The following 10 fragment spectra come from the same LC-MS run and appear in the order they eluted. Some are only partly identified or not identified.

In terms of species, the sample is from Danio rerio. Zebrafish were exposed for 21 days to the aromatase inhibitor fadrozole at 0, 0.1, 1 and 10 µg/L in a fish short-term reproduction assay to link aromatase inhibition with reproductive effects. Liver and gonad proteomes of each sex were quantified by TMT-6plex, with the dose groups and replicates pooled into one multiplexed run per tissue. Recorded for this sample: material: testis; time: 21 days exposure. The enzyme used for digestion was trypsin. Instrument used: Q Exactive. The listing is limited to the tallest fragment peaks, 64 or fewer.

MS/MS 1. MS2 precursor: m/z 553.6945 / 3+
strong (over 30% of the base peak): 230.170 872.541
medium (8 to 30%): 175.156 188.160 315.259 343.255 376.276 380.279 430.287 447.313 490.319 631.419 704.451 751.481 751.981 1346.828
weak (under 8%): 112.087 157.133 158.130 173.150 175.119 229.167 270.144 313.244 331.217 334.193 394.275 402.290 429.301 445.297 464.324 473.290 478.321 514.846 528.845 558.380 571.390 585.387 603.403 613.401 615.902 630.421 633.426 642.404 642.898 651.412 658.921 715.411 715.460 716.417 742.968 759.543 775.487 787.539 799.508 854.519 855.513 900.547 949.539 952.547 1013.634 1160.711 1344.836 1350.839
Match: (tmt)-LSK(tmt)PATLNK(tmt) [secure, 99%]
Cleavages seen: 8 of 8 | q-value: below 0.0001 | Residues the ladder does not order: none
Matched peaks: 230.170 (whole tag), 270.144 (PAT internal), 315.259 (a1), 343.255 (b1), 376.276 (y1), 394.275 (b3^2), 402.290 (a2), 430.287 (b2), 473.290 (y2-NH3), 478.321 (b5^2), 490.319 (y2), 528.845 (b6^2), 585.387 (b7^2), 603.403 (y3), 642.404 (b8^2), 658.921 (y8^2), 704.451 (y4), 759.543 (a3), 775.487 (y5), 787.539 (b3), 855.513 (y6-NH3), 872.541 (y6)

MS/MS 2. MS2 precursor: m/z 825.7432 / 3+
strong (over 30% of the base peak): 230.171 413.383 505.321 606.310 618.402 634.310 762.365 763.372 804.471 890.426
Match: (tmt)-DMSAQQSGQQFAYGELEK(tmt) [probable, 90%]
Cleavages seen: 6 of 17 | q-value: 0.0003 | Protein: Myosin-11a isoform X1 (myh11a, A0A8M9QFE6) | Residues the ladder does not order: D1-A4, S7-Y13, G14-E15, E17-K18
Matched peaks: 230.171 (whole tag), 505.321 (y2), 606.310 (a4), 618.402 (y3), 634.310 (b4), 762.365 (b5), 804.471 (y5), 890.426 (b6)

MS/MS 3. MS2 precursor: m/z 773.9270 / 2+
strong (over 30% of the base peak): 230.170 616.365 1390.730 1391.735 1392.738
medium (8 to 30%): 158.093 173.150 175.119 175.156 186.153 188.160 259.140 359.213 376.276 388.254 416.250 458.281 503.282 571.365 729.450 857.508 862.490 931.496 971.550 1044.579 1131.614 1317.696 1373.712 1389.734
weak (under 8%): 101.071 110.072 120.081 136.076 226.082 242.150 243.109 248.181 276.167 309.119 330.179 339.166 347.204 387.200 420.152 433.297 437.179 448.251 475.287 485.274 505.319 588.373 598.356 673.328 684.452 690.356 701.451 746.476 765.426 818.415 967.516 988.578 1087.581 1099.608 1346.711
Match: (tmt)-WSLLQNQTATR [secure, 99%]
Cleavages seen: 10 of 10 | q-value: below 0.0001 | Protein: Keratin, type II cytoskeletal 8 (krt8, Q6NWF6) | Residues the ladder does not order: none
Matched peaks: 101.071 (immonium Q), 158.093 (y1-NH3), 175.119 (y1), 230.170 (whole tag), 259.140 (y2-NH3), 276.167 (y2), 330.179 (y3-NH3), 347.204 (y3), 388.254 (a1), 416.250 (b1), 448.251 (y4), 475.287 (a2), 485.274 (b2-H2O), 503.282 (b2), 588.373 (a3), 598.356 (b3-H2O), 616.365 (b3), 673.328 (y6-NH3), 690.356 (y6), 701.451 (a4), 729.450 (b4), 818.415 (y7), 857.508 (b5), 931.496 (y8), 971.550 (b6), 1044.579 (y9), 1099.608 (b7), 1131.614 (y10)

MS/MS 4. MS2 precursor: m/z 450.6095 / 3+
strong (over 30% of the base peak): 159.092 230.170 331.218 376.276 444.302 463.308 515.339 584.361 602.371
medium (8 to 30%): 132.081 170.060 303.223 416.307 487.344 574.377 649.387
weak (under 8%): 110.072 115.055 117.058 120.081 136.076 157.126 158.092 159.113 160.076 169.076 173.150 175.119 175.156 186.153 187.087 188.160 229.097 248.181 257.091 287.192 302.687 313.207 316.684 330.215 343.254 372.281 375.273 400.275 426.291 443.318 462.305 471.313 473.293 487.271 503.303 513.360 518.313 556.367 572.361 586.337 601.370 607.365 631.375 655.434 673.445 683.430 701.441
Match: (tmt)-TIASVWSK(tmt) [secure, 99%]
Cleavages seen: 7 of 7 | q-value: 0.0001 | Protein: Hemoglobin, beta adult 2 (hbba2, Q6ZM12) | Residues the ladder does not order: none
Matched peaks: 159.092 (immonium W), 230.170 (whole tag), 303.223 (a1), 316.684 (y3-NH3^2), 331.218 (b1), 376.276 (y1), 416.307 (a2), 426.291 (b2-H2O), 444.302 (b2), 463.308 (y2), 487.344 (a3), 515.339 (b3), 574.377 (a4), 584.361 (b4-H2O), 602.371 (b4), 631.375 (y3-H2O), 649.387 (y3), 673.445 (a5), 683.430 (b5-H2O), 701.441 (b5)

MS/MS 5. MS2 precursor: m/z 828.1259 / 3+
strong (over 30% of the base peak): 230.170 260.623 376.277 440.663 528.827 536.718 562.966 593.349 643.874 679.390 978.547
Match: (tmt)-VK(tmt)PASDETAFSEC(cam)LLK(tmt) [probable, 90%]
Cleavages seen: 6 of 15 | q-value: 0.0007 | Protein: Interleukin enhancer-binding factor 2 homolog (ilf2, Q6NZ06) | Residues the ladder does not order: V1-D6, S11-L15
Matched peaks: 230.170 (whole tag), 376.277 (y1), 528.827 (b6^2), 593.349 (b7^2), 643.874 (b8^2), 679.390 (b9^2), 978.547 (y6)

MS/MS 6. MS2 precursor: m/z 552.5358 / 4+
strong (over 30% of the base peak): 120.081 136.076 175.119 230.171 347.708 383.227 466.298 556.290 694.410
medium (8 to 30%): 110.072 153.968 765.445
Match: (tmt)-VHLDAITSDDAGNIYAFR [probable, 90%]
Cleavages seen: 5 of 17 | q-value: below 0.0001 | Protein: Hemopexin (hpx, Q6PHG2) | Residues the ladder does not order: V1-H2, L3-D4, I6-I14, Y15-F17
Matched peaks: 110.072 (immonium H), 120.081 (immonium F), 136.076 (immonium Y), 175.119 (y1), 230.171 (whole tag), 347.708 (b4^2), 383.227 (b5^2), 466.298 (b2), 556.290 (y4), 694.410 (b4), 765.445 (b5)

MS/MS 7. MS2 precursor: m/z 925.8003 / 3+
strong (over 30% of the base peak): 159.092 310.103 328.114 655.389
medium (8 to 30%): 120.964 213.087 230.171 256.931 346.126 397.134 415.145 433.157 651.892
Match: (ac)-STDSWALAVDEQESTTK(tmt)PVGNLR [uncertain, 60%]; something else [uncertain, 40%]
Matched peaks: 159.092 (immonium W), 213.087 (b2-H2O), 230.171 (whole tag), 328.114 (b3-H2O), 346.126 (b3), 415.145 (b4-H2O), 433.157 (b4), 655.389 (y6)

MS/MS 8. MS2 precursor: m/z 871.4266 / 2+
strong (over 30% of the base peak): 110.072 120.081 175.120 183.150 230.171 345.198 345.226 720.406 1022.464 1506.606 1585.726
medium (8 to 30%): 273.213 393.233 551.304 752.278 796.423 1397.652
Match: (tmt)-DQGTFEDFVEGLR [probable, 90%]
Cleavages seen: 4 of 12 | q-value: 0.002 | Residues the ladder does not order: Q2-D7, F8-E10, G11-L12
Matched peaks: 120.081 (immonium F), 175.120 (y1), 230.171 (whole tag), 345.198 (b1), 345.226 (y3), 720.406 (y6), 1022.464 (b7), 1397.652 (b10)

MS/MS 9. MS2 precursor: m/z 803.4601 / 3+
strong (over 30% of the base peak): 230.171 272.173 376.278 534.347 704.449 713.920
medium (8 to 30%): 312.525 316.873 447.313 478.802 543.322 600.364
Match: (tmt)-SGK(tmt)PQELLDMFGISAK(tmt) [probable, 90%]
Cleavages seen: 7 of 15 | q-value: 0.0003 | Protein: transketolase (tktb, Q6PHI8) | Residues the ladder does not order: S1-Q5, L7-D9, M10-F11, G12-I13
Matched peaks: 230.171 (whole tag), 376.278 (y1), 447.313 (y2), 478.802 (b5^2), 534.347 (y3), 543.322 (b6^2), 704.449 (y5), 713.920 (b9^2)

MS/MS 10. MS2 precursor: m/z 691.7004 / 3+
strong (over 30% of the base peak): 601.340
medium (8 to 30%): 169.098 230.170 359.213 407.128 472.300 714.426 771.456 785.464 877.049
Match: (tmt)-EIEIAEQEMPALMALR [probable, 90%]
Cleavages seen: 6 of 15 | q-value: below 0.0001 | Protein: Adenosylhomocysteinase-like 2b (ahcyl2b, Q6PC06) | Residues the ladder does not order: E6-M9, P10-R16
Matched peaks: 169.098 (PA internal), 230.170 (whole tag), 359.213 (b1), 472.300 (b2), 601.340 (b3), 714.426 (b4), 771.456 (y7), 785.464 (b5)